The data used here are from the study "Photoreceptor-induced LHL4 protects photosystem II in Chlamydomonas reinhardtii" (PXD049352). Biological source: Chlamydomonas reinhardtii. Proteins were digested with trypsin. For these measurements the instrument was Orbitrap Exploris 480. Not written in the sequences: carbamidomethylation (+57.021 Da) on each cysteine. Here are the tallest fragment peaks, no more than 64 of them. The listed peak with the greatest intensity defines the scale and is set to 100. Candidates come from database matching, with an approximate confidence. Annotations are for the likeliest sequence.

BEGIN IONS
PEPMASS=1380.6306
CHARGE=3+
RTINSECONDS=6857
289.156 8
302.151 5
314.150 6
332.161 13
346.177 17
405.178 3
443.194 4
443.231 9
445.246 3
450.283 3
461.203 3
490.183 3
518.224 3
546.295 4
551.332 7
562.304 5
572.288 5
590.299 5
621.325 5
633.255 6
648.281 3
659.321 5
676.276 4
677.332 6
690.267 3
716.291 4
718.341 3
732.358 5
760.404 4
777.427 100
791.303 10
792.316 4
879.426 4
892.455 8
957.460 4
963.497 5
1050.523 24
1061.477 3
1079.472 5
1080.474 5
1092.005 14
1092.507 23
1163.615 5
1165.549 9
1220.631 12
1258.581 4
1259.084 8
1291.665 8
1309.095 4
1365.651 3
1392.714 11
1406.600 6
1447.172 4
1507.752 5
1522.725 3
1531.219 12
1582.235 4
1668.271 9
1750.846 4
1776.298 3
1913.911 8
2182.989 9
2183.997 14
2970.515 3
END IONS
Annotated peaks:
ion	m/z
y3	450.283
y4	551.332
y6	777.427
y7	892.455
y8	963.497
y9	1050.523
y10	1163.615
y11	1220.631
y12	1291.665
y13	1392.714
y14	1507.752
y16	1750.846
y17	1913.911
y17^2	957.460
y20	2182.989
y20^2	1092.005
y21^2	1165.549
y23^2	1258.581
y24^2	1309.095
y25^2	1365.651
y26^2	1447.172
y28^2	1531.219
b2	289.156
b3	346.177
b4	443.231
b5	590.299
b6	677.332
b10	1079.472
y6-NH3	760.404
b5-H2O	572.288
b6-H2O	659.321
a5	562.304
internal GPF	302.151
internal PFS-H2O	314.150
internal PFS	332.161
internal PAYL	445.246
internal PFSE	461.203
internal PFSEG	518.224
internal PAYLT	546.295
internal PFSEGD	633.255
internal PGDYGW	676.276
b10 13C	1080.474
y20^2 13C	1092.507
y23^2 13C	1259.084
y20 13C	2183.997
Match: (fo)-FLGPFSEGDTPAYLTGEFPGDYGWDTAGLSADPETFKR (0.85)
Mods: formylation on the N-terminus
Calculated monoisotopic mass: 4138.8749 Da
Backbone bonds with an ion: 25 of 37
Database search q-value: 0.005
Precursor neutral mass: 4138.870 Da
Order not fixed by the main ion series: F1-L2, E7-T10, P11-A12, G16-E17, P19-D21, G23-W24, P33-E34, F36-R38